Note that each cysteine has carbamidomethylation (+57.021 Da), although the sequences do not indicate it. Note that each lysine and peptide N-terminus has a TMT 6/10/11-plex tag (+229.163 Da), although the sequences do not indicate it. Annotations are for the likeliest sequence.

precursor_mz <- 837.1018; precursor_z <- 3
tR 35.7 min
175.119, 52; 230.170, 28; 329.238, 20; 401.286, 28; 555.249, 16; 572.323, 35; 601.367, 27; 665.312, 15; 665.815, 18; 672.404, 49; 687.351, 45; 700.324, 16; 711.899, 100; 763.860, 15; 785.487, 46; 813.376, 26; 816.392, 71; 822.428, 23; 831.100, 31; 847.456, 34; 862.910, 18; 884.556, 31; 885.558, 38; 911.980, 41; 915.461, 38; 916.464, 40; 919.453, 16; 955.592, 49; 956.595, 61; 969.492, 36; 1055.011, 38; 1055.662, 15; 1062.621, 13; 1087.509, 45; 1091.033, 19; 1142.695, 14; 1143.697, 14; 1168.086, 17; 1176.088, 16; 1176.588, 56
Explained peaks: nothing assigned
Match: unidentified
Measured neutral mass: 2508.284 Da

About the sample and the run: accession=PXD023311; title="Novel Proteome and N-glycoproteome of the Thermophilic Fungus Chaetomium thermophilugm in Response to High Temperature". Sample organism: Thermochaetoides thermophila. The study asks how the thermophilic fungus Chaetomium thermophilum adapts to high temperature. Mycelia grown for 3 days at the minimum, optimum and maximum growth temperatures (30, 50 and 55 °C) were compared by TMT-labelled quantitative proteomics and HILIC-enriched N-glycoproteomics. Experimental condition: strain: CGMCC 3.17990; material: mycelium; medium: CCM medium; time: 3 days growth; temperature: 30, 50 and 55 °C mixed in one TMT set; fraction: 10. Digestion was done with trypsin. Instrument: Q Exactive Plus (fragmentation by HCD).